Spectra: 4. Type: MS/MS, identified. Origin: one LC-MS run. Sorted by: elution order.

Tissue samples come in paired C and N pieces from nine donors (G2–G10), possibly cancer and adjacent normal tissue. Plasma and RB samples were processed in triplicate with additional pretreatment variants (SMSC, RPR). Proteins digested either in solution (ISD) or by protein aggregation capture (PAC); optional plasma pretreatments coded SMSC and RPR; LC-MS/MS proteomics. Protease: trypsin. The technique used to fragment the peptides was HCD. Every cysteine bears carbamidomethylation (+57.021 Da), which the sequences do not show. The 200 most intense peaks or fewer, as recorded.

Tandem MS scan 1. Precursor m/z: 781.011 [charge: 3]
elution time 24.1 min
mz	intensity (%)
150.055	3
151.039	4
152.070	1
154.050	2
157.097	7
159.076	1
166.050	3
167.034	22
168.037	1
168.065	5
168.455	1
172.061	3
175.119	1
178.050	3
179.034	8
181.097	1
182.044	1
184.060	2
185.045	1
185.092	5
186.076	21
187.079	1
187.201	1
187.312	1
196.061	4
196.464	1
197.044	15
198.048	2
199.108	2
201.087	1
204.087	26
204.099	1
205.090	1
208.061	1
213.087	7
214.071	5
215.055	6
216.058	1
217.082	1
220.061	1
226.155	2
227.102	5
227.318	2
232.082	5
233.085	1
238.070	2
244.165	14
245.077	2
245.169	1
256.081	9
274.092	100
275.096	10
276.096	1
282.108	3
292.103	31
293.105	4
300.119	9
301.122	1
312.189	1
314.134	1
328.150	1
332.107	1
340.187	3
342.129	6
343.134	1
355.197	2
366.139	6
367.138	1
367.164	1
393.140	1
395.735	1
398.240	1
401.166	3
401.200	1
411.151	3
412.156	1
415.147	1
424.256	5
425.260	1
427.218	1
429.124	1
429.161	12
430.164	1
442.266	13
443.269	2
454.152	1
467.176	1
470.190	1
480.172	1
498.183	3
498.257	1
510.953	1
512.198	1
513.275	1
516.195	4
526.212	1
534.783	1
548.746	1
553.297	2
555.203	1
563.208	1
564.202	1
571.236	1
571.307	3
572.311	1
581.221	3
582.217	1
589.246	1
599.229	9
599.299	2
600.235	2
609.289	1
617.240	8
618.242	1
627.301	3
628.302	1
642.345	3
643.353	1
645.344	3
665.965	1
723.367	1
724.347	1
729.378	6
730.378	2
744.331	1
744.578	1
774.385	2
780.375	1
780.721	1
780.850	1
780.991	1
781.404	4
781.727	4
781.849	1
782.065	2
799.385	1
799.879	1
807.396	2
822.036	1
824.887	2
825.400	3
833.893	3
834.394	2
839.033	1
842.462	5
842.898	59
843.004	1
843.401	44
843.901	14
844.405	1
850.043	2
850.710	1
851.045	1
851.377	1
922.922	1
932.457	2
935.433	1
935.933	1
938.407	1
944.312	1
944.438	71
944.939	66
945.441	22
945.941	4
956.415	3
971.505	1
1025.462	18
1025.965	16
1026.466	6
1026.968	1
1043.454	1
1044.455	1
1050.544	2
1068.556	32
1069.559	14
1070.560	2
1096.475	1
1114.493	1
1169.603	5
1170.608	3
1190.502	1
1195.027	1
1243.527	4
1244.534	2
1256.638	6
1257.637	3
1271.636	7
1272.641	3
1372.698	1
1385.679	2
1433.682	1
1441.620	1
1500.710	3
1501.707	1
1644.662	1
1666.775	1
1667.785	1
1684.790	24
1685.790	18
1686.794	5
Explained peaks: 244.165 -> y2 +PK | 442.266 -> y4 +PT | 571.307 -> y5 +E | 642.345 -> y6 +A | 729.378 -> y7 +S | 842.462 -> y8 +L | 971.505 -> y9 +E | 1068.556 -> y10 +P | 1169.603 -> y11 +T | 1256.638 -> y12 +S | 1385.679 -> y13 +E | 1500.710 -> y14 +D | 185.092 -> b2 +SP | 300.119 -> b3 +D | 429.161 -> b4 +E | 516.195 -> b5 +S | 617.240 -> b6 +T | 956.415 -> b9 +PEL | 1114.493 -> b11 +SA | 1243.527 -> b12 +E | 226.155 -> y2-H2O | 424.256 -> y4-H2O | 553.297 -> y5-H2O | 1050.544 -> y10-H2O | 282.108 -> b3-H2O | 411.151 -> b4-H2O | 498.183 -> b5-H2O | 599.229 -> b6-H2O | 938.407 -> b9-H2O | 157.097 -> a2 | 401.166 -> a4 | 589.246 -> a6 | 168.065 -> HexNAc-2H2O | 186.076 -> HexNAc-H2O | 204.087 -> HexNAc | 274.092 -> NeuAc-H2O | 292.103 -> NeuAc | 366.139 -> HexHexNAc | 842.898 -> Y0++ | 944.438 -> Y1++ | 1684.790 -> Y0 | 159.076 -> internal SA | 181.097 -> internal TP-H2O | 199.108 -> internal TP | 201.087 -> internal AE | 213.087 -> internal PD | 217.082 -> internal ES | 227.102 -> internal PE | 245.077 -> internal DE | 328.150 -> internal TPE | 332.107 -> internal DES | 340.187 -> internal PEL | 342.129 -> internal PDE | 401.200 -> internal ELSA | 427.218 -> internal PELS | 498.257 -> internal PELSA | 627.301 -> internal PELSAE | 187.079 -> HexNAc-H2O isotope | 205.090 -> HexNAc isotope | 245.169 -> y2 isotope | 275.096 -> NeuAc-H2O isotope | 276.096 -> NeuAc-H2O 2nd isotope | 293.105 -> NeuAc isotope | 301.122 -> b3 isotope | 343.134 -> internal PDE isotope | 412.156 -> b4-H2O isotope | 425.260 -> y4-H2O isotope | 430.164 -> b4 isotope | 443.269 -> y4 isotope | 572.311 -> y5 isotope | 600.235 -> b6-H2O isotope | 618.242 -> b6 isotope | 628.302 -> internal PELSAE isotope | 643.353 -> y6 isotope | 730.378 -> y7 isotope | 843.401 -> Y0++ isotope | 843.901 -> Y0++ 2nd isotope | 844.405 -> Y0++ 3rd isotope | 944.939 -> Y1++ isotope | 945.441 -> Y1++ 2nd isotope | 945.941 -> Y1++ 3rd isotope | 1069.559 -> y10 isotope | 1070.560 -> y10 2nd isotope | 1170.608 -> y11 isotope | 1244.534 -> b12 isotope | 1257.637 -> y12 isotope | 1501.707 -> y14 isotope | 1685.790 -> Y0 isotope | 1686.794 -> Y0 2nd isotope
Matches:
* SPDESTPELSAEPTPK and O-linked sugar of composition HexNAc1Hex1NeuAc1 (+656.228 Da), position not fixed by the fragments | 90%

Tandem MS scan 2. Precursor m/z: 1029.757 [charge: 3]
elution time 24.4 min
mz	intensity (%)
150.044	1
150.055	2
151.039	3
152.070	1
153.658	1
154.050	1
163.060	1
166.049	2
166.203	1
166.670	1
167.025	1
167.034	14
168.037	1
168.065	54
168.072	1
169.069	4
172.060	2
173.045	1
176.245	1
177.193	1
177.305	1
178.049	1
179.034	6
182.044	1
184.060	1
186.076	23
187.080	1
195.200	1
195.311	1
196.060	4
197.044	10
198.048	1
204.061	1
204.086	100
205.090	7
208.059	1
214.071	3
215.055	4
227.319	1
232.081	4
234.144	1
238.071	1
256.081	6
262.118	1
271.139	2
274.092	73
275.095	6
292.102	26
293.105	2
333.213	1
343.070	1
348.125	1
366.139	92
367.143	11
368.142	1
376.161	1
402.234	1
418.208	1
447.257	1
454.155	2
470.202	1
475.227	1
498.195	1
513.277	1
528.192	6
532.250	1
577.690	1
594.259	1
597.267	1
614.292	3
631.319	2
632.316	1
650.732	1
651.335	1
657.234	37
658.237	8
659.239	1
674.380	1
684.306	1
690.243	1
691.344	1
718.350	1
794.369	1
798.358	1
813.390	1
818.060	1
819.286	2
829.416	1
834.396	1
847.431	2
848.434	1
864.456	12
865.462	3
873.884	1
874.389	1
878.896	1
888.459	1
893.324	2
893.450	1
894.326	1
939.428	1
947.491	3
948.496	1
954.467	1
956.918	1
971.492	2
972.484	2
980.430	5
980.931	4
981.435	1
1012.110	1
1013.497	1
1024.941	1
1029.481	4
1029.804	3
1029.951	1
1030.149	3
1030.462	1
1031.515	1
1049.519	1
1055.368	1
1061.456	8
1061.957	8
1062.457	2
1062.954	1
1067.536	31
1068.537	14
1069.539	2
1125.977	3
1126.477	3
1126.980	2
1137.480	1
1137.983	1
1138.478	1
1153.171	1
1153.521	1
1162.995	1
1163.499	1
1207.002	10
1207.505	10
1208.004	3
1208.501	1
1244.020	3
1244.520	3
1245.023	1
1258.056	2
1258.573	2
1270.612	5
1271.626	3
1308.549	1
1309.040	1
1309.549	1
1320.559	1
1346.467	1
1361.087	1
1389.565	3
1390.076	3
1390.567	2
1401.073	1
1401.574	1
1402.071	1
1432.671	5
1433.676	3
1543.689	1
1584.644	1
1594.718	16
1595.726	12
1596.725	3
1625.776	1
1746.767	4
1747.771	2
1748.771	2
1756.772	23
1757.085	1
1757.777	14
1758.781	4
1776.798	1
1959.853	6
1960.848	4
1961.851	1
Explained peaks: 234.144 -> y2 +SK | 271.139 -> b3 +GVN | 532.250 -> b5 +FN | 631.319 -> b6 +V | 614.292 -> b6-NH3 | 168.065 -> HexNAc-2H2O | 186.076 -> HexNAc-H2O | 204.086 -> HexNAc | 366.139 -> HexHexNAc | 528.192 -> Hex2HexNAc | 864.456 -> Y0 | 1067.536 -> Y1 | 1270.612 -> Y2 | 1432.671 -> Y3 | 1594.718 -> Y4 | 1756.772 -> Y5 | 262.118 -> internal NF | 376.161 -> internal NFN | 475.227 -> internal VNFN | 169.069 -> HexNAc-2H2O isotope | 187.080 -> HexNAc-H2O isotope | 205.090 -> HexNAc isotope | 367.143 -> HexHexNAc isotope | 368.142 -> HexHexNAc 2nd isotope | 865.462 -> Y0 isotope | 1068.537 -> Y1 isotope | 1069.539 -> Y1 2nd isotope | 1271.626 -> Y2 isotope | 1433.676 -> Y3 isotope | 1595.726 -> Y4 isotope | 1596.725 -> Y4 2nd isotope | 1757.777 -> Y5 isotope | 1758.781 -> Y5 2nd isotope
Matches:
* GVNFNVSK plus an N-glycan near 2223 Da; its composition is open | 90%

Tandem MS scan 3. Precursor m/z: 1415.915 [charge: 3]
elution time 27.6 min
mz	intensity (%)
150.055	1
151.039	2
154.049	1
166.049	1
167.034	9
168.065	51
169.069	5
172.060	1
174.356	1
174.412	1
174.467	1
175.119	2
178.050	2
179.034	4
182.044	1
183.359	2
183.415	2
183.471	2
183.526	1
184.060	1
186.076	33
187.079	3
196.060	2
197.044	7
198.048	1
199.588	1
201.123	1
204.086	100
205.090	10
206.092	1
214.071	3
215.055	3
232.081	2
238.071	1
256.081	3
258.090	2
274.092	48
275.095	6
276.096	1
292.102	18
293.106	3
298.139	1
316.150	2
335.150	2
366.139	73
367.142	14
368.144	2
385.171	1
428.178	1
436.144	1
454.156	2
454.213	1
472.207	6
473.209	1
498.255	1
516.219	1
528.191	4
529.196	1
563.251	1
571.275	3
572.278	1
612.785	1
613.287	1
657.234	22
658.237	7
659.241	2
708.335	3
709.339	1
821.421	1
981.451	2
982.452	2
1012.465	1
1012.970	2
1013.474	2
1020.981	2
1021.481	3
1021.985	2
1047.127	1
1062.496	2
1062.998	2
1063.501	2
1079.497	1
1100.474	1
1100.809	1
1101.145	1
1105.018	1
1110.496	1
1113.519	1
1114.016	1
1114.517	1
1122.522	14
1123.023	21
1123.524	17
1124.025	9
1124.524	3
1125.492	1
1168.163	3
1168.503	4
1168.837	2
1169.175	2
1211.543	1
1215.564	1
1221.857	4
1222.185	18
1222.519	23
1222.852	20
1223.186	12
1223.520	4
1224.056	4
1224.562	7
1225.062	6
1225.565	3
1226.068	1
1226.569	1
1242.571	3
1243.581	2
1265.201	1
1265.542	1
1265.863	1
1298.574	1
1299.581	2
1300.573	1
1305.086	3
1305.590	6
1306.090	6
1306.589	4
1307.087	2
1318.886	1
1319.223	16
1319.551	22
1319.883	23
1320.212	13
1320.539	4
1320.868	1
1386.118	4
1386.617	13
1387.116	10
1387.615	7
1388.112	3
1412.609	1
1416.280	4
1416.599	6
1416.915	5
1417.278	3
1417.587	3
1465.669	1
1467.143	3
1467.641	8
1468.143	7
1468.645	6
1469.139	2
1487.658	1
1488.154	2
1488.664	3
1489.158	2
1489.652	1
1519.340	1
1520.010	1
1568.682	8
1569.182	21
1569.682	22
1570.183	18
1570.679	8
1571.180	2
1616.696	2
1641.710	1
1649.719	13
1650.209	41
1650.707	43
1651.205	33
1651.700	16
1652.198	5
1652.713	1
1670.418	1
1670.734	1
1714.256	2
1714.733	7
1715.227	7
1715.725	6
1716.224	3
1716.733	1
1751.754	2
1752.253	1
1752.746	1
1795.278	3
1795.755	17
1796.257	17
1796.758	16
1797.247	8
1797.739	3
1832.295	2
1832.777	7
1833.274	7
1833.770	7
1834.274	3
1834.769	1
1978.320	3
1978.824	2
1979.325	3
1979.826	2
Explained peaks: 175.119 -> y1 +R | 335.150 -> y2 +C | 472.207 -> y3 +H | 571.275 -> y4 +V | 708.335 -> y5 +H | 821.421 -> y6 +L | 981.451 -> y7 +C | 1110.496 -> y8 +E | 1298.574 -> y10 +ST | 1412.609 -> y11 +N | 201.123 -> b2 +LS | 316.150 -> b3 +D | 498.255 -> b5-H2O | 168.065 -> HexNAc-2H2O | 186.076 -> HexNAc-H2O | 204.086 -> HexNAc | 274.092 -> NeuAc-H2O | 292.102 -> NeuAc | 366.139 -> HexHexNAc | 528.191 -> Hex2HexNAc | 657.234 -> HexHexNAcNeuAc | 1020.981 -> Y0++ | 1122.522 -> Y1++ | 1224.056 -> Y2++ | 1305.086 -> Y3++ | 1386.118 -> Y4++ | 1467.143 -> Y5++ | 169.069 -> HexNAc-2H2O isotope | 187.079 -> HexNAc-H2O isotope | 205.090 -> HexNAc isotope | 206.092 -> HexNAc 2nd isotope | 275.095 -> NeuAc-H2O isotope | 276.096 -> NeuAc-H2O 2nd isotope | 293.106 -> NeuAc isotope | 367.142 -> HexHexNAc isotope | 368.144 -> HexHexNAc 2nd isotope | 473.209 -> y3 isotope | 529.196 -> Hex2HexNAc isotope | 572.278 -> y4 isotope | 658.237 -> HexHexNAcNeuAc isotope | 659.241 -> HexHexNAcNeuAc 2nd isotope | 709.339 -> y5 isotope | 982.452 -> y7 isotope | 1021.481 -> Y0++ isotope | 1021.985 -> Y0++ 2nd isotope | 1123.023 -> Y1++ isotope | 1123.524 -> Y1++ 2nd isotope | 1124.025 -> Y1++ 3rd isotope | 1224.562 -> Y2++ isotope | 1225.062 -> Y2++ 2nd isotope | 1225.565 -> Y2++ 3rd isotope | 1299.581 -> y10 isotope | 1300.573 -> y10 2nd isotope | 1305.590 -> Y3++ isotope | 1306.090 -> Y3++ 2nd isotope | 1306.589 -> Y3++ 3rd isotope | 1467.641 -> Y5++ isotope | 1468.143 -> Y5++ 2nd isotope | 1468.645 -> Y5++ 3rd isotope
Matches:
* LSDLSIN(HexNAc4Hex5NeuAc2)STECLHVHCR | 90%
Modified residues: an N-glycan of composition HexNAc4Hex5NeuAc2 on N7; Calculated monoisotopic mass: 4244.7241 Da; Intensity explained: 45%; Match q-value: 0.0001

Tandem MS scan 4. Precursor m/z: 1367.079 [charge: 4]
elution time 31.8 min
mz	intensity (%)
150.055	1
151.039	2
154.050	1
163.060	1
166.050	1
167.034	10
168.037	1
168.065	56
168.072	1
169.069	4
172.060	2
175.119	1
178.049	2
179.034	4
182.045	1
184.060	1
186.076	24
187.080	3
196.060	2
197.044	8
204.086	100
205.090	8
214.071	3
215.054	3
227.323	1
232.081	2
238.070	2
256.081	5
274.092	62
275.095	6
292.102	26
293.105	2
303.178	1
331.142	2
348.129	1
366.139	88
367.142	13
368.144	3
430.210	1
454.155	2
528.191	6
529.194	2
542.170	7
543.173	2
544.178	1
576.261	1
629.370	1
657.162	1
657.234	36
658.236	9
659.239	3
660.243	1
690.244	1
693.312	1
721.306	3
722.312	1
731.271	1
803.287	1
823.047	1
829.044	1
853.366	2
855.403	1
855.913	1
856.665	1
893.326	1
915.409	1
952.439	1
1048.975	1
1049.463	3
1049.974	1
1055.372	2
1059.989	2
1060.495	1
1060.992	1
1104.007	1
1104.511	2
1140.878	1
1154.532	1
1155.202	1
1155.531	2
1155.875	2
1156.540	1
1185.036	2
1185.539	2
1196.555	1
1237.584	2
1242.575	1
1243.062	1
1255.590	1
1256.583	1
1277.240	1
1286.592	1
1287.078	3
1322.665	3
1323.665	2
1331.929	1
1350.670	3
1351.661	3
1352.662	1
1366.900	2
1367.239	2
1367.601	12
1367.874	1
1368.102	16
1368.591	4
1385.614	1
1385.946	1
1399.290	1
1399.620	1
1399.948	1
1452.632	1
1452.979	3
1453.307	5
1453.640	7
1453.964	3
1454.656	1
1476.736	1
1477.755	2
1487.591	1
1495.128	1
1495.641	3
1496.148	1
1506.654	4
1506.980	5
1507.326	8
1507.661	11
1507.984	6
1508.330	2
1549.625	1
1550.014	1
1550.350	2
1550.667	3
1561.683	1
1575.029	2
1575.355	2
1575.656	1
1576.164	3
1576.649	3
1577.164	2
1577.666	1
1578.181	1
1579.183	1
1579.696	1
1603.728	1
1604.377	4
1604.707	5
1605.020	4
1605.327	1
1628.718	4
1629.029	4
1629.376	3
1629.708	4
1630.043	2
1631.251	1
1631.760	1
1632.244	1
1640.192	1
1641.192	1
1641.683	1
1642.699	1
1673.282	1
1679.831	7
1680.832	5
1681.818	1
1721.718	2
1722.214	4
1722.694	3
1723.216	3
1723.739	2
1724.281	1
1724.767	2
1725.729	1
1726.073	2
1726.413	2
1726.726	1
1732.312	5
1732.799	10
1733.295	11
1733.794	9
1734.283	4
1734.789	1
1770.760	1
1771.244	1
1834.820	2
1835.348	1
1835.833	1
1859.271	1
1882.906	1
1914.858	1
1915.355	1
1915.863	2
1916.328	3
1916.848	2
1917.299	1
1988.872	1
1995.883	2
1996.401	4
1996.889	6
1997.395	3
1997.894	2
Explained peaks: 853.366 -> y7 | 1628.718 -> y14 | 721.306 -> b5 | 1237.584 -> b10 | 1350.670 -> b11 +I | 1104.511 -> b19++ | 693.312 -> a5 | 1322.665 -> a11 | 168.065 -> HexNAc-2H2O | 186.076 -> HexNAc-H2O | 204.086 -> HexNAc | 274.092 -> NeuAc-H2O | 292.102 -> NeuAc | 366.139 -> HexHexNAc | 528.191 -> Hex2HexNAc | 657.234 -> HexHexNAcNeuAc | 1732.312 -> Y1++ | 1995.883 -> Y4++ | 169.069 -> HexNAc-2H2O isotope | 187.080 -> HexNAc-H2O isotope | 205.090 -> HexNAc isotope | 275.095 -> NeuAc-H2O isotope | 293.105 -> NeuAc isotope | 367.142 -> HexHexNAc isotope | 368.144 -> HexHexNAc 2nd isotope | 529.194 -> Hex2HexNAc isotope | 658.236 -> HexHexNAcNeuAc isotope | 659.239 -> HexHexNAcNeuAc 2nd isotope | 660.243 -> HexHexNAcNeuAc 3rd isotope | 722.312 -> b5 isotope | 1323.665 -> a11 isotope | 1629.708 -> y14 isotope | 1732.799 -> Y1++ isotope | 1733.295 -> Y1++ 2nd isotope | 1733.794 -> Y1++ 3rd isotope | 1996.401 -> Y4++ isotope | 1996.889 -> Y4++ 2nd isotope | 1997.395 -> Y4++ 3rd isotope
Matches:
* REQFCPPPPQIPNAQN(HexNAc4Hex5NeuAc2)MTTTVNYQDGEK | 90%
Modified residues: an N-glycan of composition HexNAc4Hex5NeuAc2 on N16; Calculated monoisotopic mass: 5464.2751 Da; Intensity explained: 60%; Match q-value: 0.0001